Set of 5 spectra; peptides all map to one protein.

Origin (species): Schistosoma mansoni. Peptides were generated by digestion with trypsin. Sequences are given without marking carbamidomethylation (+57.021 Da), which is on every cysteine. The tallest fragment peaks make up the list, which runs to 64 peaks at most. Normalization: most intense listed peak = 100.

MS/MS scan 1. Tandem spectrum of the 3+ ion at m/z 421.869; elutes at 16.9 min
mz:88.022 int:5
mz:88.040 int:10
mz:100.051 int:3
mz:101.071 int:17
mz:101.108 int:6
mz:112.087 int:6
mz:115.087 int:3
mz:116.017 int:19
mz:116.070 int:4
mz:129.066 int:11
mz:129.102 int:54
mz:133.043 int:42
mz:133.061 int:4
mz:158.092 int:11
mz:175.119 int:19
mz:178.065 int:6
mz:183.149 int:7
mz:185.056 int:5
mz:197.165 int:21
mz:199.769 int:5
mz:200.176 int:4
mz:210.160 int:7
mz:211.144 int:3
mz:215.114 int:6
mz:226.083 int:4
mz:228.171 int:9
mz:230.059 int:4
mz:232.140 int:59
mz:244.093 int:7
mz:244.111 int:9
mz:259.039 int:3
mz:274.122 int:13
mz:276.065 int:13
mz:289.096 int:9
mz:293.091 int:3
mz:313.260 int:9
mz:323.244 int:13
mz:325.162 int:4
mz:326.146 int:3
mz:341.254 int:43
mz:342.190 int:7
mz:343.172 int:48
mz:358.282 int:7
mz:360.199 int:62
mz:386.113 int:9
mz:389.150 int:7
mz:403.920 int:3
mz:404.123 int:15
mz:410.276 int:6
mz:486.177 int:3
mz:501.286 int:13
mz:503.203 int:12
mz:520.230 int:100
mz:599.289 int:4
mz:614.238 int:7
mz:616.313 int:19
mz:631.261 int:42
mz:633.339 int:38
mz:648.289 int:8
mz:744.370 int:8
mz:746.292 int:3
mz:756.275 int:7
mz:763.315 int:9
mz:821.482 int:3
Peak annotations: 175.119 y1; 232.140 y2; 360.199 y3; 520.230 y4; 648.289 y5; 763.315 y6; 228.171 b2; 341.254 b3; 501.286 b4; 616.313 b5; 744.370 b6; 158.092 y1-NH3; 215.114 y2-NH3; 342.190 y3-H2O; 343.172 y3-NH3; 503.203 y4-NH3; 631.261 y5-NH3; 746.292 y6-NH3; 210.160 b2-H2O; 211.144 b2-NH3; 323.244 b3-H2O; 599.289 b5-NH3; 101.108 a1; 200.176 a2; 313.260 a3; 244.093 int. DQ; 274.122 int. IC; 276.065 int. CD; 289.096 int. QC; 389.150 int. ICD; 404.123 int. CDQ; 88.040 immonium D; 101.071 immonium Q; 112.087 immonium R-NH3; 133.043 immonium C(cam)
Ranking: {"KVICDQCQGR": 0.99}

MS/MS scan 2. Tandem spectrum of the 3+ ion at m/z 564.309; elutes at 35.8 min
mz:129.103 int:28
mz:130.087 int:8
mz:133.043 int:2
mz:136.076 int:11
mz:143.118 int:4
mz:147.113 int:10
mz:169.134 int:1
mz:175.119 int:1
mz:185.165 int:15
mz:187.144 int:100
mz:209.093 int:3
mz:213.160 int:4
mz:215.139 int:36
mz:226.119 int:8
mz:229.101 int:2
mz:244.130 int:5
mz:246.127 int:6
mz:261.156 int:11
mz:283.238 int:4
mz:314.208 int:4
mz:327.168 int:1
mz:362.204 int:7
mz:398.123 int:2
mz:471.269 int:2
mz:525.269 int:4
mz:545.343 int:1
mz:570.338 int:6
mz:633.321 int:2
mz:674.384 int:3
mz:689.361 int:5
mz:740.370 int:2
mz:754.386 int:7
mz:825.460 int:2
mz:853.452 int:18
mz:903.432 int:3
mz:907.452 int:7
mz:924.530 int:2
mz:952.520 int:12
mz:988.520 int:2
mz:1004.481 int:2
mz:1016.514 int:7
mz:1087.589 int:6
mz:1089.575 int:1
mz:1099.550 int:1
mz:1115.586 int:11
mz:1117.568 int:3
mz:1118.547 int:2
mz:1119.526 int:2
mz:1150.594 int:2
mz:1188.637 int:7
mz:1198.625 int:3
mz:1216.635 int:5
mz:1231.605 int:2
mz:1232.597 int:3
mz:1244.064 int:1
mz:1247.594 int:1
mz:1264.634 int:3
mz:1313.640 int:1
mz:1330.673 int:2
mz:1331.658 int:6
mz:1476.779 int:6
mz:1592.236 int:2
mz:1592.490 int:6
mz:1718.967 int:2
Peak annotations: 147.113 y1; 261.156 y2; 362.204 y3; 525.269 y4; 907.452 y8; 1150.594 y10; 1264.634 y11; 689.361 y12++; 1476.779 y13; 215.139 b2; 314.208 b3; 129.103 y1-H2O; 130.087 y1-NH3; 244.130 y2-NH3; 1247.594 y11-NH3; 187.144 a2; 185.165 int. LV-CO; 213.160 int. LV; 471.269 int. INSR; 136.076 immonium Y
Ranking: {"TLVINSRPGEVYTNK": 0.99}

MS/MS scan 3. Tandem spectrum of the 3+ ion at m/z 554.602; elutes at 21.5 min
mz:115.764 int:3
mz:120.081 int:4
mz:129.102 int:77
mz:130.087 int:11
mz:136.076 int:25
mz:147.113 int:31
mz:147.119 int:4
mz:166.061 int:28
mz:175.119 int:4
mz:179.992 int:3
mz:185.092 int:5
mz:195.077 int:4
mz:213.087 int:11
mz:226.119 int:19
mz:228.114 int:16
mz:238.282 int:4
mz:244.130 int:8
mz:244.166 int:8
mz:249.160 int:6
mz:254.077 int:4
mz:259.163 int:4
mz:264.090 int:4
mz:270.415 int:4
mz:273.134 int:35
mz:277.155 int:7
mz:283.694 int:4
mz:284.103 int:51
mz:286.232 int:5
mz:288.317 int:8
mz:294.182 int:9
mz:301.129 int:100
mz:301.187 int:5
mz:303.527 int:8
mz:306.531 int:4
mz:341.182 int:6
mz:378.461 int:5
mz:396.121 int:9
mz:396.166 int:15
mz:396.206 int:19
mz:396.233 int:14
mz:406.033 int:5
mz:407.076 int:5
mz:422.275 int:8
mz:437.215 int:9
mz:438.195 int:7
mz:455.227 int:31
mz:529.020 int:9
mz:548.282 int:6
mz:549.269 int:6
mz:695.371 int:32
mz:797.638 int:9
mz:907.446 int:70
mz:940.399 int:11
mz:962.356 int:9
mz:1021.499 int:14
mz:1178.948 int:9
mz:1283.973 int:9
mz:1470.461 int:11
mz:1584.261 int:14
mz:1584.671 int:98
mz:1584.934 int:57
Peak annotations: 147.113 y1; 294.182 y2; 422.275 y3; 695.371 y6; 907.446 y8; 1021.499 y9; 301.129 b2; 129.102 y1-H2O; 130.087 y1-NH3; 277.155 y2-NH3; 273.134 a2; 341.182 int. PDK; 455.227 int. PDKN; 120.081 immonium F; 136.076 immonium Y
Ranking: {"YHPDKNPDSADKFK": 0.99}

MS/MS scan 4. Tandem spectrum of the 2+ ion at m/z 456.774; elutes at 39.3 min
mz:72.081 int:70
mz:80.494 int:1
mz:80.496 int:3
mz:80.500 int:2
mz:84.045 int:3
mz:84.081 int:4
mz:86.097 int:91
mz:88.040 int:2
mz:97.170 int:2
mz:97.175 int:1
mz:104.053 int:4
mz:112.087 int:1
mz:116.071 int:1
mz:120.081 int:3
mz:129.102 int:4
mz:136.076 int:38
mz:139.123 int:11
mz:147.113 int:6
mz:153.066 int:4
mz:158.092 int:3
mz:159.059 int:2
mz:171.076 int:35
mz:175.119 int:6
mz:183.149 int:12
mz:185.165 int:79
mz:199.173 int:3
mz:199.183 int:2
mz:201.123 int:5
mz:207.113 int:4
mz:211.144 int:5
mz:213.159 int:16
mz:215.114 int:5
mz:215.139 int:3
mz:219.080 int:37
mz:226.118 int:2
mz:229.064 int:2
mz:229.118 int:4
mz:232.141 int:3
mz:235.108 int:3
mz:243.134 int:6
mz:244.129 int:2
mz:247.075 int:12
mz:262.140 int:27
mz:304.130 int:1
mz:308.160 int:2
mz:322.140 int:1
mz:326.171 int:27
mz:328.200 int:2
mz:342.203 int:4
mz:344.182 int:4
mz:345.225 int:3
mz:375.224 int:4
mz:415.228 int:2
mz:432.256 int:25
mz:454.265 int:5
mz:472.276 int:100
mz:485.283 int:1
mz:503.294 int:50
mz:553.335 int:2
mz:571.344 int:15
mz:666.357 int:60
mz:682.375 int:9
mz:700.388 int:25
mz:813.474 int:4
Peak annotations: 147.113 y1; 262.140 y2; 375.224 y3; 472.276 y4; 571.344 y5; 700.388 y6; 813.474 y7; 213.159 b2; 342.203 b3; 129.102 y1-H2O; 244.129 y2-H2O; 454.265 y4-H2O; 553.335 y5-H2O; 682.375 y6-H2O; 185.165 a2; 183.149 int. PI-CO; 201.123 int. EV-CO; 211.144 int. PI; 215.139 int. IE-CO; 229.118 int. EV; 243.134 int. IE; 308.160 int. EVP-H2O; 326.171 int. EVP; 72.081 immonium V; 84.045 immonium E-H2O; 84.081 immonium K-NH3; 86.097 immonium L/I; 88.040 immonium D
Ranking: {"VIEVPIDK": 0.99}
Looks chimeric with: DMYASLGR, charge 2, m/z 456.72; its peaks: 175.119 y1; 232.141 y2; 247.075 b2; 345.225 y3; 432.256 y4; 503.294 y5; 666.357 y6

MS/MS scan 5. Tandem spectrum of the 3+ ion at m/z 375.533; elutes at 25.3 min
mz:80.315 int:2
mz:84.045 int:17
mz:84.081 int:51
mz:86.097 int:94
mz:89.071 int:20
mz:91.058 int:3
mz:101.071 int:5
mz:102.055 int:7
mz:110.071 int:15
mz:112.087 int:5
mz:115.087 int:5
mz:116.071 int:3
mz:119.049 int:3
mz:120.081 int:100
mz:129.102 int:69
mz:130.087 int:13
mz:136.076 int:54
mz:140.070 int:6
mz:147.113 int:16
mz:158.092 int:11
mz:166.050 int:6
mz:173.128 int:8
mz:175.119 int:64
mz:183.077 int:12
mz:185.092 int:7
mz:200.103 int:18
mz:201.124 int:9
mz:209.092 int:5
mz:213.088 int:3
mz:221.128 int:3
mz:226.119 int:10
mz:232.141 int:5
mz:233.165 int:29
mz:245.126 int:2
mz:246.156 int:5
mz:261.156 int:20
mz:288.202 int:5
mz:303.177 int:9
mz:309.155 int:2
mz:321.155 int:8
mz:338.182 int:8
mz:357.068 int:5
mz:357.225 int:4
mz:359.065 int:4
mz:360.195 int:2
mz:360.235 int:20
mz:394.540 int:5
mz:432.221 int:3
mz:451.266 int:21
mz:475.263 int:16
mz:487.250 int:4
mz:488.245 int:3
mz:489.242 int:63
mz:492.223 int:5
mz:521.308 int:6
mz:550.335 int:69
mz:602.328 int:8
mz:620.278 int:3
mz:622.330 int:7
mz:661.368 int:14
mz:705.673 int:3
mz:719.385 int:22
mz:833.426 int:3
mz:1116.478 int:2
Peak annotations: 175.119 y1; 232.141 y2; 360.235 y3; 475.263 y4; 622.330 y5; 719.385 y6; 360.195 y6++; 833.426 y7; 158.092 y1-NH3; 84.081 immonium K-NH3; 112.087 immonium R-NH3; 120.081 immonium F; 136.076 immonium Y
Ranking: {"YKNPFDKGR": 0.99}

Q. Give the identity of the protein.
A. Putative hsp40, subfamily A, members 1,2,4 (G4V805).

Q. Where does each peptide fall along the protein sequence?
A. YHPDKNPDSADKFK (33-46), KVICDQCQGR (131-140), VIEVPIDK (207-214), TLVINSRPGEVYTNK (284-298), YKNPFDKGR (311-319).

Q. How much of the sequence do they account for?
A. 56 of 401 amino acid residues (14%).